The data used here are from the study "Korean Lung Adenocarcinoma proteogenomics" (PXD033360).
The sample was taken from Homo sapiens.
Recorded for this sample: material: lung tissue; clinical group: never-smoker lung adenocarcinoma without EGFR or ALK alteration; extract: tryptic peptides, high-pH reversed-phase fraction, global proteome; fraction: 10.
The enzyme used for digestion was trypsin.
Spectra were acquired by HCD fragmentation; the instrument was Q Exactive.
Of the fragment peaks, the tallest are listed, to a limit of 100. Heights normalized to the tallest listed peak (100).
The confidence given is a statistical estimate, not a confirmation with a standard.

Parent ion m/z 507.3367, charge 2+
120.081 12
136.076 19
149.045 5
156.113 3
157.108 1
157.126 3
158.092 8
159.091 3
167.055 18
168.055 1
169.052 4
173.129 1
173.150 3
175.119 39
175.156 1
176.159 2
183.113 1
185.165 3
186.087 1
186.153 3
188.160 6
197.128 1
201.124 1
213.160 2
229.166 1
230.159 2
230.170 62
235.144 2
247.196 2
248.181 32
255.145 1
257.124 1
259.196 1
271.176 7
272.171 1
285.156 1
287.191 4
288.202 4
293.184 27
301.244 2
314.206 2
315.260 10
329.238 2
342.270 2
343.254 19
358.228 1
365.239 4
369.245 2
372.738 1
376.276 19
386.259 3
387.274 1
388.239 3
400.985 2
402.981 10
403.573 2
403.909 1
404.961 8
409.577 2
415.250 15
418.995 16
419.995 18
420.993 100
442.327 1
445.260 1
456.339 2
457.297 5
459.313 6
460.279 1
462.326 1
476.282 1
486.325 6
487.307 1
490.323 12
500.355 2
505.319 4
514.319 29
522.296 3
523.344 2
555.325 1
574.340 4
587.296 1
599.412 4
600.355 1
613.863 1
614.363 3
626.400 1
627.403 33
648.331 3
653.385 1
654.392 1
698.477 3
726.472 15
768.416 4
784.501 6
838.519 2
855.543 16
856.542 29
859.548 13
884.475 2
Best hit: (tmt)-GQVLVLR (highly likely)
Modified residues: a TMT 6/10/11-plex tag on the N-terminus; Chemical formula: C43[13C]4H85N12[15N]O11; Precursor mass error: -0.7 ppm; Explained intensity: 31%; Bonds covered: 6 of 6; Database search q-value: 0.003
Ions assigned:
175.119,y1
288.202,y2
387.274,y3
500.355,y4
287.191,b1
415.250,b2
514.319,b3
627.403,b4
726.472,b5
157.108,y1-H2O
158.092,y1-NH3
271.176,y2-NH3
259.196,a1
486.325,a3
599.412,a4
698.477,a5
230.170,cleaved tag